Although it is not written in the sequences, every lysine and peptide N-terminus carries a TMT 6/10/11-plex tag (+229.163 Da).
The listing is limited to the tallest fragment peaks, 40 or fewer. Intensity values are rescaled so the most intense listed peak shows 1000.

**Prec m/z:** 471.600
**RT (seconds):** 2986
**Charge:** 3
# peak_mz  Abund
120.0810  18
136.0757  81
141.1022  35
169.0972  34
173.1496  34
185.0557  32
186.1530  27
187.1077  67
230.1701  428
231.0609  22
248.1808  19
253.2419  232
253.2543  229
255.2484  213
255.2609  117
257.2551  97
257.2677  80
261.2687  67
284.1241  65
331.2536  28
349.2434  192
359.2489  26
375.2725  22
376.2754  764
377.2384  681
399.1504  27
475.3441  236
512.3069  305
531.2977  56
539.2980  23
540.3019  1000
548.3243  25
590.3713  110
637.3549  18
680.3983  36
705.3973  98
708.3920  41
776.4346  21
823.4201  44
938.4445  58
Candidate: FYPADDVK
Conf.: confident
Mods: only the fixed ones
Elemental formula: C61[13C]8H103N11[15N]2O18
Precursor neutral mass: 1411.778 Da
Stretches of unproven order: none
Assigned peaks:
m/z 376.28: y1
m/z 475.34: y2
m/z 590.37: y3
m/z 705.40: y4
m/z 776.43: y5
m/z 377.24: b1
m/z 540.30: b2
m/z 637.35: b3
m/z 708.39: b4
m/z 823.42: b5
m/z 938.44: b6
m/z 359.25: y1-NH3
m/z 349.24: a1
m/z 512.31: a2
m/z 680.40: a4
m/z 141.10: int. PA-CO
m/z 169.10: int. PA
m/z 231.06: int. DD
m/z 284.12: int. PAD
m/z 399.15: int. PADD
m/z 120.08: imm F
m/z 136.08: imm Y
m/z 230.17: tag ion

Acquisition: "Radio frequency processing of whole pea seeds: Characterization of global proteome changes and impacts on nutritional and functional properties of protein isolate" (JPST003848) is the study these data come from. Material from Lathyrus oleraceus subsp. oleraceus was analysed. Experimental condition: material: seed protein isolate. Protease for the digest: trypsin. Instrument = Q Exactive.